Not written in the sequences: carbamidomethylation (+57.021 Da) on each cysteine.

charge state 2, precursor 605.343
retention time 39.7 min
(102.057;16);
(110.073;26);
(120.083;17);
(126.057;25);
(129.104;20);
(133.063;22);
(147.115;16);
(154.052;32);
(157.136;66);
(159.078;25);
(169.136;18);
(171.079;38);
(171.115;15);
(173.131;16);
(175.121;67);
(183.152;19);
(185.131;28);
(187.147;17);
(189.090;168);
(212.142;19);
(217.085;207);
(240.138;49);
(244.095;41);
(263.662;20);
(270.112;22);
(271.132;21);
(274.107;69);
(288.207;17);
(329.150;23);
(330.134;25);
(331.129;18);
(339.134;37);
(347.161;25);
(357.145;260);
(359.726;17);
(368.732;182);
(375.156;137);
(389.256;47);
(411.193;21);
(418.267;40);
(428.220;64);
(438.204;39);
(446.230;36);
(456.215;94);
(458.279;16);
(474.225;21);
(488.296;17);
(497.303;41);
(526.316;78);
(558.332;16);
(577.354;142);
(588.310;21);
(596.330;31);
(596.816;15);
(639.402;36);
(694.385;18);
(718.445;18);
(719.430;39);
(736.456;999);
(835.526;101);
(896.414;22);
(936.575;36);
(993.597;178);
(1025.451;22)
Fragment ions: 175.121 -> y1, 288.207 -> y2, 389.256 -> y3, 526.316 -> y4, 639.402 -> y5, 736.456 -> y6, 368.732 -> y6(2+), 835.526 -> y7, 418.267 -> y7(2+), 936.575 -> y8, 993.597 -> y9, 497.303 -> y9(2+), 217.085 -> b2, 274.107 -> b3, 375.156 -> b4, 474.225 -> b5, 718.445 -> y6-H2O, 719.430 -> y6-NH3, 359.726 -> y6-H2O(2+), 488.296 -> y9-H2O(2+), 357.145 -> b4-H2O, 456.215 -> b5-H2O, 189.090 -> a2, 347.161 -> a4, 446.230 -> a5, 596.330 -> p-H2O(2+), 159.078 -> GT internal, 102.057 -> E immonium, 110.073 -> H immonium
Suggested sequence: SEGTVPLHTLR
Est. probability: 99%
Also possible: none close
PTMs: none
Monoisotopic mass: 1208.6513 Da
Intensity explained: 75%
Backbone bonds with an ion: 9 of 10
Neutral mass: 1208.671 Da
Specificity: one end was not made by the enzyme
Order not shown by the fragments: S1-E2

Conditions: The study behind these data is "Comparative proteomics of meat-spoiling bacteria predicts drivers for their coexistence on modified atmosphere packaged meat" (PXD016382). Experimental condition: material: bacterial cells; medium: meat simulation medium; time: exponential growth phase. Protein cleavage by trypsin. MS/MS on Q Exactive HF-X, fragmentation by HCD.